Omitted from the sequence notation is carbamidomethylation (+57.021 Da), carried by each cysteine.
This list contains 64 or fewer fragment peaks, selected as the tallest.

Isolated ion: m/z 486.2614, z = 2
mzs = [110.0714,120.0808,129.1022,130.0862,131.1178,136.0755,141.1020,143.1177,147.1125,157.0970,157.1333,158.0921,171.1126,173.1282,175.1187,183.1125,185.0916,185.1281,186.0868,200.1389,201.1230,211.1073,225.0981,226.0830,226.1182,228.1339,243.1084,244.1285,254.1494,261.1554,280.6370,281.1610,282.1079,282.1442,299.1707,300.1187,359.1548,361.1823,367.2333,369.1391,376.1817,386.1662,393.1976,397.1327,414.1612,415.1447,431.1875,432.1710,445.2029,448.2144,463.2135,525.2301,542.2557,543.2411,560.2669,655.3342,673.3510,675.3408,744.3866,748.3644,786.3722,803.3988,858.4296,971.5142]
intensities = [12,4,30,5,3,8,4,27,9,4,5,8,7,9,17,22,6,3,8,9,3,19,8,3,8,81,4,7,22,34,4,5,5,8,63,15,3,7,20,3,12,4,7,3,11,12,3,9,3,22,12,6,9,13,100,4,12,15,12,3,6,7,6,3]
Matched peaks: y(1)+ +K = 147.1125, y(2)+ +N = 261.1554, y(3)+ +D = 376.1817, y(4)+ +S = 463.2135, y(5)+ +P = 560.2669, y(5)++ = 280.6370, y(6)+ +L = 673.3510, y(7)+ +A = 744.3866, y(8)+ +N = 858.4296, b(2)+ +LN = 228.1339, b(3)+ +A = 299.1707, y(1)-H2O+ = 129.1022, y(1)-NH3+ = 130.0862, y(2)-NH3+ = 244.1285, y(3)-NH3+ = 359.1548, y(4)-H2O+ = 445.2029, y(5)-H2O+ = 542.2557, y(5)-NH3+ = 543.2411, y(6)-H2O+ = 655.3342, b(2)-NH3+ = 211.1073, b(3)-H2O+ = 281.1610, b(3)-NH3+ = 282.1442, a(2)+ = 200.1389, parent+ = 971.5142, int PS-CO = 157.0970, int AL-CO = 157.1333, int NA-CO = 158.0921, int PS = 185.0916, int AL = 185.1281, int NA = 186.0868, int PSD-H2O = 282.1079, int PSD = 300.1187, int PSDN = 414.1612
Proposed peptide: LNALPSDNK (99%)
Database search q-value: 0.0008 | Measured neutral mass: 970.508 Da | Order not shown by the fragments: none

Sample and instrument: Organisms in this study: Spodoptera frugiperda and Trichoplusia ni. Sample conditions: strain: Sf21; material: cells; extract: tryptic peptides, high pH reversed-phase prefractionated; method: MaxQuant Andromeda peak list, HCD FTMS. Digestion protease: trypsin. Charge deconvolution was applied to those fragments whose charge was readable.